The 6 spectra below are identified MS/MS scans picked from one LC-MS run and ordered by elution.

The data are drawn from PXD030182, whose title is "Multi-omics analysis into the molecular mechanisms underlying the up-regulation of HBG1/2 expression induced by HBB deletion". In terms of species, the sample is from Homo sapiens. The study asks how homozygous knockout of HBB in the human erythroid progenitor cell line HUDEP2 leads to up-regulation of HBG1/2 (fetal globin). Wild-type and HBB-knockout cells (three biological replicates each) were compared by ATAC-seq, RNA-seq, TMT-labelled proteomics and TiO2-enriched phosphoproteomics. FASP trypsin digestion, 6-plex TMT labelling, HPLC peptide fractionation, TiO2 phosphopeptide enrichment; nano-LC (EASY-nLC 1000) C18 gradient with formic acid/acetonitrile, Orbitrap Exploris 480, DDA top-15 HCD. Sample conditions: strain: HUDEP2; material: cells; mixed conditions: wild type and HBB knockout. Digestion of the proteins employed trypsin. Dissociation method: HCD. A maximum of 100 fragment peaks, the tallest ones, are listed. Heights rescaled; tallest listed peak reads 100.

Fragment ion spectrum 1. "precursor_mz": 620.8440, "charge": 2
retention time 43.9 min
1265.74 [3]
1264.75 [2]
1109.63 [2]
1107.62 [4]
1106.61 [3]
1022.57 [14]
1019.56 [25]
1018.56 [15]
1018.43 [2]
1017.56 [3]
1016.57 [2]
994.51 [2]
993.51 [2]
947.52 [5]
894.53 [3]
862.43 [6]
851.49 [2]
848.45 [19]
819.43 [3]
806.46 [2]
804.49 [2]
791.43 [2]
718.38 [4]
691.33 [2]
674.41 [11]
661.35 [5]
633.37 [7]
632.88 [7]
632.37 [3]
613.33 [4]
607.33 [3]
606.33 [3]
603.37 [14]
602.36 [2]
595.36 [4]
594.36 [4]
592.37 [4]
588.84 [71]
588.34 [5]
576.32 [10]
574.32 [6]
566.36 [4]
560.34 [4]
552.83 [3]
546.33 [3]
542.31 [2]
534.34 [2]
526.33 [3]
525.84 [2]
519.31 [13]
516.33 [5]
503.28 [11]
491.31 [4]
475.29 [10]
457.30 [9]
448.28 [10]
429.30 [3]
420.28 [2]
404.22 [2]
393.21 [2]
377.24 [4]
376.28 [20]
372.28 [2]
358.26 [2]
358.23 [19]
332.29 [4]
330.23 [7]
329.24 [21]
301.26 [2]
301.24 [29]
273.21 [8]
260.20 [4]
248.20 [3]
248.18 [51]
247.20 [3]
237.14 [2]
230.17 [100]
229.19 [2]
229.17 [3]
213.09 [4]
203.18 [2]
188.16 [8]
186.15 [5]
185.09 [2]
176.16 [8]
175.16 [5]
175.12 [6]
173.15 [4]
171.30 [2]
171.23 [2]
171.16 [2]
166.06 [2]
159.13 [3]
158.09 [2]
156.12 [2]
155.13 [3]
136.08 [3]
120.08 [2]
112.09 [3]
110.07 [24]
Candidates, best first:
1. [+229.1629]-VC[+71.0371]ASGM[+15.9949]K[+229.1629] (90%)
Ions assigned: 230.17 [tag ion]; 588.84 [parent-CH4SO 2+]; 301.24 [a1]; 329.24 [b1]; 376.28 [y1]; 848.45 [y6-CH4SO]; 603.37 [y4-CH4SO]; 503.28 [b2]; 674.41 [y5-CH4SO]; 475.29 [a2]; 574.32 [b3]; 661.35 [b4]; 516.33 [y3-CH4SO]; 718.38 [b5]; 546.33 [a3]

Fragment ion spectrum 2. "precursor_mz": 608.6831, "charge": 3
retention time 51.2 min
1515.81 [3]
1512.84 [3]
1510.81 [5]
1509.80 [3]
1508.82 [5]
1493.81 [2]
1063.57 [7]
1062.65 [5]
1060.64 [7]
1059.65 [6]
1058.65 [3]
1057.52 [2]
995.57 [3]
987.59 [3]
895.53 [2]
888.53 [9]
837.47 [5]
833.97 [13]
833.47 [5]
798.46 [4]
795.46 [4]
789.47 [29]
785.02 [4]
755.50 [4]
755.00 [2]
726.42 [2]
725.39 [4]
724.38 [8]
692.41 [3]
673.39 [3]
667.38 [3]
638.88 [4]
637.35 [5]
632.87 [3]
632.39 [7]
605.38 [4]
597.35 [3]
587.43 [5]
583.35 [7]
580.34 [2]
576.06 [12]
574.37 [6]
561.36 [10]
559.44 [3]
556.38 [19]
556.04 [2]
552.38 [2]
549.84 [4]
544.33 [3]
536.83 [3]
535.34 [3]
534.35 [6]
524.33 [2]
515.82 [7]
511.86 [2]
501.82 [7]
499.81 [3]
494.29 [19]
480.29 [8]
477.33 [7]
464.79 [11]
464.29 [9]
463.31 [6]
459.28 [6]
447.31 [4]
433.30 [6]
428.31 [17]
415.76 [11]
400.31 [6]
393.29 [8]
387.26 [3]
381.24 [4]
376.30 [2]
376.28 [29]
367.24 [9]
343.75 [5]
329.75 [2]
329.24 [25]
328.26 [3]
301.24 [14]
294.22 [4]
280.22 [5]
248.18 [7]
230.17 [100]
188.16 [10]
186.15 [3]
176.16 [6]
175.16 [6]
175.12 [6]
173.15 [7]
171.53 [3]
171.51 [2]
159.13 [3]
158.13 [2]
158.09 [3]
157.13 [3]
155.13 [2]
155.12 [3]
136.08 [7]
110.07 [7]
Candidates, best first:
1. [+229.1629]-K[+229.1629]C[+71.0371]PELSC[+71.0371]SK[+229.1629] (90%)
Ions assigned: 230.17 [tag ion]; 376.28 [y1]; 494.29 [b4 2+]; 724.38 [y4]; 1063.57 [y7]; 463.31 [y2]; 837.47 [y5]; 637.35 [y3]; 587.43 [b1]; 381.24 [b2 2+]; 294.22 [b1 2+]; 559.44 [a1]

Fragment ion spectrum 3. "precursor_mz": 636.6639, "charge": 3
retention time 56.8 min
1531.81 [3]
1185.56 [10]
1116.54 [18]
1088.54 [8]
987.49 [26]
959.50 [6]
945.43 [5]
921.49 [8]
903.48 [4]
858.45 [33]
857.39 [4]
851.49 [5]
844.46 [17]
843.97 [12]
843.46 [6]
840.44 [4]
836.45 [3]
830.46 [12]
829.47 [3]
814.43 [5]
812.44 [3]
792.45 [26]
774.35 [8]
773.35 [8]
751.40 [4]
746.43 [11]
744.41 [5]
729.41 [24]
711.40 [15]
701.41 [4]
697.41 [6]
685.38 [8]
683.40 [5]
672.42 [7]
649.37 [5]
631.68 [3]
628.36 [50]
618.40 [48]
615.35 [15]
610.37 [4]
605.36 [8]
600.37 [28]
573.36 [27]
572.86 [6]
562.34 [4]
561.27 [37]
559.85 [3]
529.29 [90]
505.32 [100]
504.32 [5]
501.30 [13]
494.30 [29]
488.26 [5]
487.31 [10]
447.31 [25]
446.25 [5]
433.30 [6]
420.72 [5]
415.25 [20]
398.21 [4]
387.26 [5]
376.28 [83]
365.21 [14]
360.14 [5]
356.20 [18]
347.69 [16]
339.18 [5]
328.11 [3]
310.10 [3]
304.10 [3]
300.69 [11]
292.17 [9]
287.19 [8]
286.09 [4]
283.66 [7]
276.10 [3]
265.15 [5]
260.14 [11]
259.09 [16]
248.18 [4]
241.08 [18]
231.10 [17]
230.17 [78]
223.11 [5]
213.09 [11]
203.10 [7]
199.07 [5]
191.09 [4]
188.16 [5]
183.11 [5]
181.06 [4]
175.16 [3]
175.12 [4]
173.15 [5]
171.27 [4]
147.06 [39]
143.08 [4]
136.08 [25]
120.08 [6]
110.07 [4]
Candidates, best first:
1. [+229.1629]-GQNVTEEEC[+71.0371]LEK[+229.1629] (90%)
Ions assigned: 505.32 [y2]; 529.29 [b3]; 376.28 [y1]; 230.17 [tag ion]; 628.36 [b4]; 618.40 [y3]; 858.45 [b6]; 600.37 [a4]; 792.45 [y4]; 987.49 [b7]; 729.41 [b5]; 415.25 [b2]; 241.08 [internal EE-H2O]; 1116.54 [b8]; 231.10 [internal TE]; 259.09 [internal EE]; 711.40 [b5-H2O]; 501.30 [a3]; 830.46 [a6]; 213.09 [internal TE-H2O]; 487.31 [y2-H2O]; 287.19 [b1]; 921.49 [y5]; 1088.54 [a8]; 203.10 [internal TE-CO]; 959.50 [a7]; 387.26 [a2]; 360.14 [internal TEE]; 840.44 [b6-H2O]; 286.09 [internal EC[+71.0371]-H2O]; 903.48 [y5-H2O]; 701.41 [a5]; 276.10 [internal EC[+71.0371]-CO]; 304.10 [internal EC[+71.0371]]

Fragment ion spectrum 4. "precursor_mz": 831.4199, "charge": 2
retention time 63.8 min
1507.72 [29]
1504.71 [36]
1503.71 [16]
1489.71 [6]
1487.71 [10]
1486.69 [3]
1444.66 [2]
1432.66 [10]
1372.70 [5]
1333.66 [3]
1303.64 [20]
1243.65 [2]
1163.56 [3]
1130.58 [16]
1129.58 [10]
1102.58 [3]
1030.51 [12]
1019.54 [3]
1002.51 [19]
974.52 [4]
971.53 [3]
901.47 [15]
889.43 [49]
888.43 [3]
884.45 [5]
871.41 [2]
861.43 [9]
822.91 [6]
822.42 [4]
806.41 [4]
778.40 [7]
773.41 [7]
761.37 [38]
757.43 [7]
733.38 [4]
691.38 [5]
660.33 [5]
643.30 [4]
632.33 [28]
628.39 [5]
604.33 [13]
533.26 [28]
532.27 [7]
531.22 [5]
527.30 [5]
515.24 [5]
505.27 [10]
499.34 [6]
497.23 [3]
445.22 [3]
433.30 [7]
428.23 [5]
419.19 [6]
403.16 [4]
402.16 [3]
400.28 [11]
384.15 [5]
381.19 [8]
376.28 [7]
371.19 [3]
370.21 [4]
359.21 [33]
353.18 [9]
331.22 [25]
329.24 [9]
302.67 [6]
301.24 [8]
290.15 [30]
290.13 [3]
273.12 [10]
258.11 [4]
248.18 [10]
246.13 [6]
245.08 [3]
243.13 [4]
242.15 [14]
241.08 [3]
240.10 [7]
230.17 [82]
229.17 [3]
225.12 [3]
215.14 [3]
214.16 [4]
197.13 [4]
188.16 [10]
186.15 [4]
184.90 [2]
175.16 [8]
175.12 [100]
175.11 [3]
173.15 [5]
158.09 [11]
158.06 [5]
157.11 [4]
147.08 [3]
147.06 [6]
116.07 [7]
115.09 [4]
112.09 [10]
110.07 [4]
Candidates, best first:
1. [+229.1629]-EC[+71.0371]VEQLQLEDR (90%)
Ions assigned: 175.12 [y1]; 230.17 [tag ion]; 889.43 [b5]; 761.37 [b4]; 359.21 [b1]; 290.15 [y2]; 632.33 [b3]; 533.26 [b2]; 331.22 [a1]; 1303.64 [y10]; 1002.51 [b6]; 1130.58 [b7]; 901.47 [y7]; 242.15 [internal QL]; 604.33 [a3]; 1030.51 [y8]; 158.09 [y1-NH3]; 1129.58 [y9]; 112.09 [Imm-R-NH3]; 273.12 [y2-NH3]; 505.27 [a2]; 353.18 [internal EQL-H2O]; 861.43 [a5]; 773.41 [y6]; 240.10 [internal EQ-H2O]; 532.27 [y4]; 822.91 [parent-NH3 2+]; 419.19 [y3]; 531.22 [internal C[+71.0371]VEQ]; 660.33 [y5]; 1372.70 [b9]; 884.45 [y7-NH3]; 515.24 [b2-H2O]; 643.30 [y5-NH3]; 403.16 [internal C[+71.0371]VE]; 733.38 [a4]; 243.13 [internal LE]; 258.11 [internal EQ]; 974.52 [a6]; 214.16 [internal QL-CO]; 370.21 [internal QLQ]; 157.11 [y1-H2O]; 822.42 [parent-H2O 2+]; 225.12 [internal LE-H2O]; 371.19 [internal EQL]; 245.08 [internal ED]; 402.16 [y3-NH3]; 1102.58 [a7]; 215.14 [internal LE-CO]; 871.41 [b5-H2O]; 1243.65 [b8]

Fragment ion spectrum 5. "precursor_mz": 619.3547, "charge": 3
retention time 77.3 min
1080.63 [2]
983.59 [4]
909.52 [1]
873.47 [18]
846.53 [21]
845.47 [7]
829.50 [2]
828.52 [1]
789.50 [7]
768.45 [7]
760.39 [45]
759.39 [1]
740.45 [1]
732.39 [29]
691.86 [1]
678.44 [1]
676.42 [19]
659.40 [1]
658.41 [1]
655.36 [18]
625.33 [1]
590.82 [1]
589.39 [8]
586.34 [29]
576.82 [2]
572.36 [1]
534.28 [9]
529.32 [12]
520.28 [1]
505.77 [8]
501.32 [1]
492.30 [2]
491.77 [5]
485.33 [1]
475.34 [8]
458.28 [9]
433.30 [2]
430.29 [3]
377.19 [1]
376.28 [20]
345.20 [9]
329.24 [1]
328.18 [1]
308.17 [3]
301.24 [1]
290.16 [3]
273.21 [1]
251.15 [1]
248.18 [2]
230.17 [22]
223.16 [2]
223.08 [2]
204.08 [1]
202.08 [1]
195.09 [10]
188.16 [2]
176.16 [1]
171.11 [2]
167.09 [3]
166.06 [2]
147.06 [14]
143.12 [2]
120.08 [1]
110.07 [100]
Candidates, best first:
1. [+229.1629]-DLAGC[+71.0371]IHGLSNVK[+229.1629] (90%)
Ions assigned: 110.07 [Imm-H]; 760.39 [b5]; 586.34 [b4]; 732.39 [a5]; 230.17 [tag ion]; 846.53 [y6]; 376.28 [y1]; 676.42 [y4]; 655.36 [y10-H2O 2+]; 873.47 [b6]; 529.32 [b3]; 195.09 [internal HG]; 345.20 [b1]; 458.28 [b2]; 534.28 [b8 2+]; 475.34 [y2]; 505.77 [b7 2+]; 589.39 [y3]; 845.47 [a6]; 789.50 [y5]; 983.59 [y7]; 308.17 [internal IHG]; 430.29 [a2]; 167.09 [internal HG-CO]; 492.30 [y7 2+]; 171.11 [internal GL]; 143.12 [internal GL-CO]; 829.50 [y6-NH3]; 223.16 [internal IH-CO]; 202.08 [internal SN]; 501.32 [a3]; 590.82 [b9 2+]; 572.36 [y3-NH3]; 658.41 [y4-H2O]; 625.33 [b10-H2O 2+]; 251.15 [internal IH]; 659.40 [y4-NH3]

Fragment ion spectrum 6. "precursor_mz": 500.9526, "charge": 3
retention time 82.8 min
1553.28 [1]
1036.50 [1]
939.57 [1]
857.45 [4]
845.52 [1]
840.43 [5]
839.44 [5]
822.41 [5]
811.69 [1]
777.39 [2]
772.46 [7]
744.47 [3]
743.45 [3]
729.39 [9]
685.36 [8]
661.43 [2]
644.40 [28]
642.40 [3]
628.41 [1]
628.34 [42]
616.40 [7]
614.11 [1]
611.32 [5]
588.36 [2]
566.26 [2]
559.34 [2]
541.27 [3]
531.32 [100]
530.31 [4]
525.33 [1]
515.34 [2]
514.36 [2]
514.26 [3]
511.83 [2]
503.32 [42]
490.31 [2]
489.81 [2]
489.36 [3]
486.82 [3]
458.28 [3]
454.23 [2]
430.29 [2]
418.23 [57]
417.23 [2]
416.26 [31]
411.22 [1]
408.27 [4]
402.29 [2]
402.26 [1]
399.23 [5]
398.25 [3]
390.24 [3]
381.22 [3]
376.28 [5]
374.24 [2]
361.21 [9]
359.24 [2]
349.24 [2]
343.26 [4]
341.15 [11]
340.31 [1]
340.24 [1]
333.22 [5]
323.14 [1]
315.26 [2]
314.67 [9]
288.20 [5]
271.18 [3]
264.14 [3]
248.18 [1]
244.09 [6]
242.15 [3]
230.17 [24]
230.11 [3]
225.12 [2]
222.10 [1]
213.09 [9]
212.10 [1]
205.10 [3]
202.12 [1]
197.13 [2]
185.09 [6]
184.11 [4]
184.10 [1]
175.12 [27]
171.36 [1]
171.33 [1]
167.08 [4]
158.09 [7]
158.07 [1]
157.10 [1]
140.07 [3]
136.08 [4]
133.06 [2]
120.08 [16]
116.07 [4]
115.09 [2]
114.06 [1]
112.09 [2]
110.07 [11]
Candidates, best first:
1. (+229.16)-MGLIQTPDQLR (99%)
Ions assigned: 531.32 [b3]; 418.23 [b2]; 503.32 [a3]; 628.34 [y5]; 416.26 [y3]; 644.40 [b4]; 175.12 [y1]; 230.17 [tag ion]; 341.15 [internal PDQ]; 314.67 [y5 2+]; 361.21 [b1]; 213.09 [internal PD]; 729.39 [y6]; 616.40 [a4]; 158.09 [y1-NH3]; 772.46 [b5]; 185.09 [internal PD-CO]; 244.09 [internal DQ]; 399.23 [y3-NH3]; 840.43 [y7-NH3]; 288.20 [y2]; 333.22 [a1]; 611.32 [y5-NH3]; 839.44 [y7-H2O]; 857.45 [y7]; 514.26 [y4-NH3]; 230.11 [internal QT]; 271.18 [y2-NH3]; 242.15 [internal IQ]; 390.24 [a2]; 744.47 [a5]; 398.25 [y3-H2O]; 112.09 [Imm-R-NH3]; 454.23 [internal PDQL]; 212.10 [internal QT-H2O]; 202.12 [internal QT-CO]